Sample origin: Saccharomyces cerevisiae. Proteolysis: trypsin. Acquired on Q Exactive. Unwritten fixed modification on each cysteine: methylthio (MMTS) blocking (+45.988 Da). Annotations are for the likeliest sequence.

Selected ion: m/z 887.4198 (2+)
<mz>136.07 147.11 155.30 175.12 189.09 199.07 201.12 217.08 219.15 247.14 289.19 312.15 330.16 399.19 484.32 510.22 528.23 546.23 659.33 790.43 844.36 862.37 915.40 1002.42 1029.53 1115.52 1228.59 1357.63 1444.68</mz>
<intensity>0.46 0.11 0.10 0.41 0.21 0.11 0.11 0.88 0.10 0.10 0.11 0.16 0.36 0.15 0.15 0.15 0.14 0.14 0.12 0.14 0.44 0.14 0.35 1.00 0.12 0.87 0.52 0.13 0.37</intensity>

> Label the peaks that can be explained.
175.12 is y1; 189.09 is a2; 199.07 is b2-18; 201.12 is internal LS; 217.08 is b2; 312.15 is b3-18; 330.16 is b3; 399.19 is b4-18; 528.23 is b5-18; 546.23 is b5; 659.33 is b6; 844.36 is y6; 915.40 is y7; 1002.42 is y8; 1115.52 is y9; 1228.59 is y10; 1357.63 is y11; 1444.68 is y12

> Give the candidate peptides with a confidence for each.
SELSEILSAFEFMDR (confidence 99%)

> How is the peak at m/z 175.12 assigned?
m/z 175.12 corresponds to y1, i.e. the last residue (R), charge 1+.

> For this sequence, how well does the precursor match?
That is an error of -2.3 ppm, since the calculated m/z is 887.4218.